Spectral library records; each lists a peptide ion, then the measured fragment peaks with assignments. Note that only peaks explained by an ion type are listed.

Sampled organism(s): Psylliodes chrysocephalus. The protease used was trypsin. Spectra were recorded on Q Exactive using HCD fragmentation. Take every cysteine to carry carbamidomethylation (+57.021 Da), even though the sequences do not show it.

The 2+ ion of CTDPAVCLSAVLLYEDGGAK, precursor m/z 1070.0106
147.113 (rel. 6) <y1>
169.097 (rel. 17) <internal PA>
213.086 (rel. 7) <internal DP>
234.091 (rel. 8) <a2>
244.076 (rel. 7) <b2-H2O>
260.106 (rel. 7) <internal VC>
262.086 (rel. 16) <b2>
268.165 (rel. 17) <internal PAV>
284.125 (rel. 14) <internal DPA>
359.101 (rel. 23) <b3-H2O>
377.112 (rel. 48) <b3>
383.193 (rel. 7) <internal DPAV>
428.197 (rel. 15) <internal PAVC>
447.221 (rel. 14) <y5>
474.166 (rel. 6) <b4>
517.207 (rel. 6) <a5>
527.193 (rel. 6) <b5-H2O>
541.280 (rel. 10) <internal PAVCL>
545.202 (rel. 40) <b5>
576.263 (rel. 21) <y6>
616.276 (rel. 9) <a6>
626.265 (rel. 8) <b6-H2O>
644.268 (rel. 55) <b6>
739.324 (rel. 45) <y7>
804.301 (rel. 13) <b7>
852.409 (rel. 34) <y8>
881.955 (rel. 28) <y17++>
917.382 (rel. 12) <b8>
965.493 (rel. 45) <y9>
1064.566 (rel. 28) <y10>
1135.601 (rel. 24) <y11>
1222.631 (rel. 63) <y12>
1335.717 (rel. 35) <y13>
1495.747 (rel. 100) <y14>
1594.817 (rel. 30) <y15>
1762.908 (rel. 27) <y17>
Match probability: 99%

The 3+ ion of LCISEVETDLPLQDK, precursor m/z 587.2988
129.102 (rel. 24) <y1-H2O>
130.087 (rel. 11) <y1-NH3>
133.043 (rel. 13) <imm C(cam)>
147.113 (rel. 18) <y1>
246.128 (rel. 15) <a2>
262.139 (rel. 8) <y2>
274.122 (rel. 35) <b2>
300.671 (rel. 26) <y5++>
312.155 (rel. 10) <internal ISE-H2O>
316.150 (rel. 8) <internal SEV>
330.167 (rel. 9) <internal ISE>
339.203 (rel. 16) <internal PLQ>
372.185 (rel. 11) <y3-H2O>
373.172 (rel. 14) <y3-NH3>
387.205 (rel. 10) <b3>
390.200 (rel. 13) <y3>
454.229 (rel. 16) <internal PLQD>
503.283 (rel. 14) <y4>
585.267 (rel. 8) <b5-H2O>
600.336 (rel. 100) <y5>
603.277 (rel. 15) <b5>
702.347 (rel. 11) <b6>
713.424 (rel. 21) <y6>
828.450 (rel. 15) <y7>
831.396 (rel. 10) <b7>
929.493 (rel. 18) <y8>
Match probability: 99%

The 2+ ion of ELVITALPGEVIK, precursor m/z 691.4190
129.102 (rel. 10) <y1-H2O>
147.113 (rel. 8) <y1>
157.133 (rel. 6) <internal AL-CO>
185.129 (rel. 10) <internal AL>
185.165 (rel. 17) <internal LV-CO>
213.160 (rel. 14) <internal LV>
215.139 (rel. 57) <a2>
225.123 (rel. 12) <b2-H2O>
243.134 (rel. 100) <b2>
260.198 (rel. 5) <y2>
284.124 (rel. 10) <internal PGE>
286.176 (rel. 5) <internal ITA>
324.192 (rel. 15) <b3-H2O>
342.202 (rel. 46) <b3>
359.266 (rel. 5) <y3>
383.192 (rel. 18) <internal PGEV>
496.276 (rel. 20) <internal PGEVI>
609.362 (rel. 6) <b6-H2O>
642.382 (rel. 79) <y6>
755.467 (rel. 25) <y7>
826.504 (rel. 27) <y8>
927.551 (rel. 67) <y9>
1023.564 (rel. 41) <b10>
1040.639 (rel. 37) <y10>
1139.705 (rel. 10) <y11>
Match probability: 99%

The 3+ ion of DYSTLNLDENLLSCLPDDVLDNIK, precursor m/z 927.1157
213.087 (rel. 5) <internal PD>
228.134 (rel. 4) <internal LN>
245.077 (rel. 9) <internal DE>
248.070 (rel. 7) <internal SC>
251.103 (rel. 19) <a2>
260.196 (rel. 3) <y2>
279.097 (rel. 11) <b2>
328.114 (rel. 4) <internal PDD>
359.119 (rel. 4) <internal DEN>
361.153 (rel. 3) <internal LSC>
366.129 (rel. 3) <b3>
374.239 (rel. 7) <y3>
427.179 (rel. 6) <internal PDDV>
449.164 (rel. 9) <b4-H2O>
472.202 (rel. 4) <internal NLDE>
489.268 (rel. 10) <y4>
514.766 (rel. 25) <y9++>
540.266 (rel. 4) <internal PDDVL>
562.250 (rel. 5) <b5-H2O>
571.308 (rel. 4) <y10++>
580.259 (rel. 3) <b5>
602.353 (rel. 10) <y5>
655.293 (rel. 6) <internal PDDVLD>
701.425 (rel. 4) <y6>
789.373 (rel. 3) <b7-H2O>
807.391 (rel. 8) <b7>
816.446 (rel. 8) <y7>
931.477 (rel. 8) <y8>
1010.509 (rel. 3) <y9-H2O>
1011.502 (rel. 4) <y9-NH3>
1028.526 (rel. 100) <y9>
1141.609 (rel. 9) <y10>
1147.484 (rel. 4) <b10-H2O>
1165.494 (rel. 9) <b10>
1261.560 (rel. 5) <b11-NH3>
1278.587 (rel. 17) <b11>
1301.643 (rel. 8) <y11>
1388.673 (rel. 16) <y12>
1501.769 (rel. 5) <y13>
Match probability: 99%

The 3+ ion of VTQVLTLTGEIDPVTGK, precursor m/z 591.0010
173.128 (rel. 15) <a2>
183.113 (rel. 5) <b2-H2O>
201.123 (rel. 21) <b2>
204.135 (rel. 6) <y2>
242.150 (rel. 100) <y5-H2O++>
288.120 (rel. 5) <internal TGE>
305.182 (rel. 19) <y3>
311.171 (rel. 8) <b3-H2O>
329.181 (rel. 14) <b3>
428.250 (rel. 7) <b4>
501.303 (rel. 46) <y5>
616.330 (rel. 21) <y6>
624.373 (rel. 11) <b6-H2O>
729.416 (rel. 15) <y7>
777.429 (rel. 22) <y15-NH3++>
858.459 (rel. 5) <y8>
915.479 (rel. 16) <y9>
1016.529 (rel. 7) <y10>
Match probability: 99%